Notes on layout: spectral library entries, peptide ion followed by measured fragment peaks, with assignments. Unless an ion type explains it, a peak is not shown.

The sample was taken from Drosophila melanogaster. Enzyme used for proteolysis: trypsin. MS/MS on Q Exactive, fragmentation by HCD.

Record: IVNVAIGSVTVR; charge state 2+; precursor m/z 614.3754
173.1289 88 int(VT-CO)
175.1195 258 y(1)
185.1652 643 a(2)
186.1240 356 int(VN-CO)
201.1239 80 int(VT)
213.1601 419 b(2)
214.1189 355 int(VN)
285.1566 175 int(NVA)
313.1871 103 int(VNV)
327.2029 575 b(3)
375.2372 62 y(3)
384.2266 84 int(VNVA)
426.2761 82 b(4)
497.3139 57 b(5)
561.3361 91 y(5)
618.3579 675 y(6)
731.4417 578 y(7)
802.4791 999 y(8)
901.5493 177 y(9)
1015.5906 515 y(10)
P(correct): 99%